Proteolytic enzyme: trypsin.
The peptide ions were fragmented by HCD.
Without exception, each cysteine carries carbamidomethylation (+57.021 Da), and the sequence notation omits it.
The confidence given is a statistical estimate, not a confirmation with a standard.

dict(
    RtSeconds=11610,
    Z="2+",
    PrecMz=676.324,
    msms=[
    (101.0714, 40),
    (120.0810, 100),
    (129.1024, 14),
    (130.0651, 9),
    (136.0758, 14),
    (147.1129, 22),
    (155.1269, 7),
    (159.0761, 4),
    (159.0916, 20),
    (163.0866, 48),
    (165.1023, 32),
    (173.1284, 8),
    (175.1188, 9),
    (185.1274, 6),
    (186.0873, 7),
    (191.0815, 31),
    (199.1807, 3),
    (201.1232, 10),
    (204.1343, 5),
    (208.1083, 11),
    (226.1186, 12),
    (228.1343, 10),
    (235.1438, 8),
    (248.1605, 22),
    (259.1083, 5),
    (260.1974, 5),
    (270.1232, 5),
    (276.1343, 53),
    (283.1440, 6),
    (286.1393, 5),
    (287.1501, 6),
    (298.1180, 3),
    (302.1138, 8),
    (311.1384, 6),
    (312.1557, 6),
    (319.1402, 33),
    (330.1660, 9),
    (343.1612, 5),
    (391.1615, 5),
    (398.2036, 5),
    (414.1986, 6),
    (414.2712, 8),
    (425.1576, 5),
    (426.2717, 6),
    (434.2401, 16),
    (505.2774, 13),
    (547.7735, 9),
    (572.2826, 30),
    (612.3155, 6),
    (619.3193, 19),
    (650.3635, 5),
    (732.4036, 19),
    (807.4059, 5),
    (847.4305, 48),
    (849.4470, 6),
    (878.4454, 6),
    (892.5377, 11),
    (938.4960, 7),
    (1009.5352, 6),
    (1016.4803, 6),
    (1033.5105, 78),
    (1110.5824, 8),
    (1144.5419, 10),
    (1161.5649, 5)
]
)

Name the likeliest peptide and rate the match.
(carb)-FQWDLNAWTK (confidence 99%)

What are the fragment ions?
| m/z | ion |
|---|---|
| 101.0714 | imm. Q |
| 120.0810 | imm. F |
| 129.1024 | y1-18 |
| 147.1129 | y1 |
| 159.0916 | imm. W |
| 163.0866 | a1 |
| 186.0873 | int. NA |
| 191.0815 | b1 |
| 228.1343 | int. LN |
| 248.1605 | y2 |
| 302.1138 | b2-17 |
| 319.1402 | b2 |
| 343.1612 | int. DLN |
| 414.1986 | int. DLNA |
| 434.2401 | y3 |
| 505.2774 | y4 |
| 572.2826 | y9-18^2+ |
| 619.3193 | y5 |
| 732.4036 | y6 |
| 847.4305 | y7 |
| 1016.4803 | y8-17 |
| 1033.5105 | y8 |
| 1144.5419 | y9-17 |
| 1161.5649 | y9 |